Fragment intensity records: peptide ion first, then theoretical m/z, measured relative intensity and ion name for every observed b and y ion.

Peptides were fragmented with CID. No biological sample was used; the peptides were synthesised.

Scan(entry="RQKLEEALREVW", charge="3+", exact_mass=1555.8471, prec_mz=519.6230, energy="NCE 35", peaks=[(205.10, 21, "y1"), (207.13, 1, "b3^2+"), (263.68, 6, "b4^2+"), (285.17, 8, "b2"), (304.17, 3, "y2"), (328.20, 7, "b5^2+"), (413.26, 17, "b3"), (428.24, 8, "b7^2+"), (451.74, 56, "y7^2+"), (484.78, 4, "b8^2+"), (526.35, 7, "b4"), (562.83, 15, "b9^2+"), (572.80, 1, "y9^2+"), (589.31, 17, "y4"), (627.35, 95, "b10^2+"), (655.39, 13, "b5"), (676.89, 100, "b11^2+"), (702.39, 27, "y5"), (773.43, 30, "y6"), (784.43, 3, "b6"), (902.47, 21, "y7"), (1031.52, 6, "y8")])

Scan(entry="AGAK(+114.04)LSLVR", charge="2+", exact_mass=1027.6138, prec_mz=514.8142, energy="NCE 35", peaks=[(175.12, 17, "y1"), (200.10, 2, "b3"), (274.19, 21, "y2"), (387.27, 27, "y3"), (415.27, 51, "y6^2+"), (427.76, 6, "b8^2+"), (442.24, 44, "b4"), (450.78, 66, "y7^2+"), (474.30, 82, "y4"), (479.30, 22, "y8^2+"), (555.32, 41, "b5"), (587.39, 100, "y5"), (642.36, 13, "b6"), (755.44, 14, "b7"), (829.53, 10, "y6"), (854.51, 25, "b8"), (900.56, 2, "y7")])

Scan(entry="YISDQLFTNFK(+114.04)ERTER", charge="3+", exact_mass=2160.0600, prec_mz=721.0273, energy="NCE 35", peaks=[(277.15, 15, "b2"), (364.19, 2, "b3"), (405.21, 1, "y3"), (466.75, 2, "y6^2+"), (479.21, 3, "b4"), (540.28, 3, "y7^2+"), (561.31, 3, "y4"), (597.30, 7, "y8^2+"), (607.27, 5, "b5"), (647.83, 9, "y9^2+"), (690.35, 2, "y5"), (777.90, 9, "y11^2+"), (841.93, 22, "y12^2+"), (867.42, 2, "b7"), (899.45, 18, "y13^2+"), (942.96, 100, "y14^2+"), (968.47, 2, "b8"), (993.98, 2, "b15^2+"), (999.51, 8, "y15^2+")])

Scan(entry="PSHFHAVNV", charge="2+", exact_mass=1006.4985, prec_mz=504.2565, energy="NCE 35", peaks=[(185.09, 2, "b2"), (232.13, 31, "y2"), (303.64, 4, "b5^2+"), (322.15, 4, "b3"), (331.20, 6, "y3"), (339.16, 10, "b6^2+"), (388.70, 17, "b7^2+"), (402.23, 9, "y4"), (412.21, 16, "y7^2+"), (445.72, 100, "b8^2+"), (455.73, 6, "y8^2+"), (469.22, 12, "b4"), (539.29, 14, "y5"), (606.28, 20, "b5"), (677.32, 19, "b6"), (686.36, 10, "y6"), (776.38, 62, "b7"), (823.42, 7, "y7"), (890.43, 3, "b8"), (910.45, 2, "y8")])

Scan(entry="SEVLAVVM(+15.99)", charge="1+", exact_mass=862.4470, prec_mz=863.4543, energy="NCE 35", peaks=[(265.12, 5, "y2"), (316.15, 3, "b3"), (364.19, 8, "y3"), (429.23, 2, "b4"), (435.23, 10, "y4"), (500.27, 24, "b5"), (548.31, 11, "y5"), (599.34, 100, "b6"), (647.38, 6, "y6"), (698.41, 62, "b7")])

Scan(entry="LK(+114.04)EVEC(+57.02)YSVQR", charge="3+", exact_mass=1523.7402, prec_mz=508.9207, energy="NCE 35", peaks=[(175.12, 5, "y1"), (243.14, 4, "b3^2+"), (245.14, 8, "y4^2+"), (292.67, 2, "b4^2+"), (303.18, 20, "y2"), (326.67, 11, "y5^2+"), (356.23, 6, "b2"), (357.20, 20, "b5^2+"), (402.25, 31, "y3"), (406.69, 40, "y6^2+"), (437.21, 63, "b6^2+"), (471.21, 20, "y7^2+"), (485.27, 8, "b3"), (489.28, 100, "y4"), (518.74, 21, "b7^2+"), (520.75, 2, "y8^2+"), (562.26, 24, "b8^2+"), (584.34, 13, "b4"), (585.27, 11, "y9^2+"), (611.79, 7, "b9^2+"), (652.34, 45, "y5"), (675.82, 14, "b10^2+"), (706.34, 7, "y10^2+"), (713.38, 26, "b5"), (812.37, 12, "y6"), (873.41, 12, "b6"), (1036.48, 2, "b7")])

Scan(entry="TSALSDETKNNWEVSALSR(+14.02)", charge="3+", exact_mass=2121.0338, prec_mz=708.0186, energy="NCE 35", peaks=[(260.12, 5, "b3"), (274.16, 3, "y5^2+"), (276.17, 13, "y2"), (323.70, 8, "y6^2+"), (373.21, 12, "b4"), (388.22, 3, "y7^2+"), (389.25, 35, "y3"), (460.24, 38, "b5"), (467.23, 3, "b9^2+"), (481.26, 6, "y8^2+"), (524.25, 5, "b10^2+"), (538.28, 6, "y9^2+"), (547.32, 100, "y5"), (575.27, 7, "b6"), (581.27, 4, "b11^2+"), (595.30, 18, "y10^2+"), (646.39, 97, "y6"), (659.35, 23, "y11^2+"), (674.31, 70, "b12^2+"), (738.83, 87, "b13^2+"), (774.39, 18, "y13^2+"), (775.43, 72, "y7"), (788.37, 77, "b14^2+"), (805.36, 12, "b8"), (831.91, 69, "y14^2+"), (867.40, 40, "b16^2+"), (875.42, 81, "y15^2+"), (923.94, 21, "b17^2+"), (931.97, 28, "y16^2+"), (933.45, 22, "b9"), (961.51, 14, "y8"), (967.46, 50, "b18^2+"), (1047.50, 8, "b10"), (1075.55, 2, "y9"), (1161.54, 8, "b11"), (1317.69, 1, "y11"), (1347.62, 5, "b12"), (1476.66, 1, "b13")])

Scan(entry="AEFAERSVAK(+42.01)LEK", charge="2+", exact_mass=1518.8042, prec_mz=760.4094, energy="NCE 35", peaks=[(276.16, 8, "y2"), (348.16, 5, "b3"), (389.24, 20, "y3"), (419.19, 2, "b4"), (481.24, 1, "b9^2+"), (486.80, 8, "y8^2+"), (548.24, 3, "b5"), (551.32, 3, "y9^2+"), (559.34, 23, "y4"), (566.29, 20, "b10^2+"), (586.84, 7, "y10^2+"), (622.84, 3, "b11^2+"), (630.38, 23, "y5"), (660.37, 100, "y11^2+"), (687.36, 3, "b12^2+"), (704.34, 10, "b6"), (724.89, 4, "y12^2+"), (729.45, 7, "y6"), (791.37, 6, "b7"), (816.48, 12, "y7"), (890.44, 27, "b8"), (961.47, 46, "b9"), (972.58, 15, "y8"), (1101.63, 5, "y9"), (1131.58, 78, "b10"), (1172.66, 4, "y10"), (1244.66, 57, "b11"), (1319.73, 3, "y11"), (1373.71, 61, "b12")])

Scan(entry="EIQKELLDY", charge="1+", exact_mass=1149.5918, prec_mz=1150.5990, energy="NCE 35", peaks=[(371.19, 7, "b3"), (499.29, 10, "b4"), (628.33, 17, "b5"), (741.41, 32, "b6"), (780.41, 17, "y6"), (854.50, 55, "b7"), (908.47, 7, "y7"), (969.53, 100, "b8"), (1021.56, 3, "y8")])

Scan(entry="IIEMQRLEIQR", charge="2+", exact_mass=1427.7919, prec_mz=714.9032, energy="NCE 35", peaks=[(227.18, 9, "b2"), (303.18, 10, "y2"), (356.22, 7, "b3"), (386.21, 3, "b6^2+"), (407.75, 4, "y6^2+"), (416.26, 46, "y3"), (442.75, 3, "b7^2+"), (471.78, 12, "y7^2+"), (487.26, 5, "b4"), (537.30, 100, "y8^2+"), (545.30, 24, "y4"), (563.82, 2, "b9^2+"), (601.82, 13, "y9^2+"), (615.32, 6, "b5"), (627.85, 8, "b10^2+"), (658.39, 52, "y5"), (771.42, 18, "b6"), (814.49, 2, "y6"), (884.50, 13, "b7"), (942.55, 1, "y7"), (1013.54, 93, "b8"), (1073.59, 2, "y8"), (1126.63, 20, "b9"), (1202.63, 2, "y9"), (1254.69, 39, "b10")])

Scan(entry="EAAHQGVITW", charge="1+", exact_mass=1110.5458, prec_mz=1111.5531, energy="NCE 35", peaks=[(409.18, 5, "b4"), (537.24, 22, "b5"), (594.26, 9, "b6"), (693.33, 68, "b7"), (703.38, 13, "y6"), (806.42, 100, "b8"), (840.44, 26, "y7"), (907.46, 51, "b9"), (911.47, 10, "y8"), (982.51, 7, "y9")])

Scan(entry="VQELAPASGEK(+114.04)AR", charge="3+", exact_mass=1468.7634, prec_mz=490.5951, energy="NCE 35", peaks=[(175.12, 2, "y1"), (228.13, 25, "b2"), (244.65, 1, "y3^2+"), (246.16, 3, "y2"), (337.68, 5, "y5^2+"), (357.18, 12, "b3"), (381.20, 8, "y6^2+"), (416.72, 2, "y7^2+"), (465.24, 51, "y8^2+"), (470.26, 4, "b4"), (500.76, 17, "y9^2+"), (541.30, 8, "b5"), (557.30, 19, "y10^2+"), (612.81, 44, "b11^2+"), (617.34, 5, "y4"), (621.83, 100, "y11^2+"), (638.35, 2, "b6"), (648.33, 1, "b12^2+"), (674.36, 7, "y5"), (685.85, 7, "y12^2+"), (709.39, 2, "b7"), (761.39, 6, "y6"), (796.42, 1, "b8"), (832.43, 3, "y7"), (929.48, 10, "y8")])

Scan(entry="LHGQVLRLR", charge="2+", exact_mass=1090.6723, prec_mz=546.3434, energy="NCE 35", peaks=[(175.12, 33, "y1"), (251.15, 98, "b2"), (288.20, 17, "y2"), (308.17, 15, "b3"), (324.70, 3, "b6^2+"), (392.76, 5, "y6^2+"), (402.75, 8, "b7^2+"), (421.27, 71, "y7^2+"), (436.23, 14, "b4"), (444.30, 11, "y3"), (459.29, 21, "b8^2+"), (489.80, 100, "y8^2+"), (535.30, 24, "b5"), (557.39, 12, "y4"), (648.38, 8, "b6"), (656.46, 17, "y5"), (784.52, 12, "y6"), (804.48, 32, "b7"), (841.54, 65, "y7"), (917.57, 62, "b8")])

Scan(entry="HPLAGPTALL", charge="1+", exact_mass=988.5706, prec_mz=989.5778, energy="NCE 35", peaks=[(316.22, 1, "y3"), (419.24, 6, "b4"), (476.26, 5, "b5"), (514.32, 9, "y5"), (571.34, 20, "y6"), (573.31, 1, "b6"), (642.38, 39, "y7"), (674.36, 5, "b7"), (745.40, 34, "b8"), (755.47, 89, "y8"), (852.52, 100, "y9"), (858.48, 92, "b9")])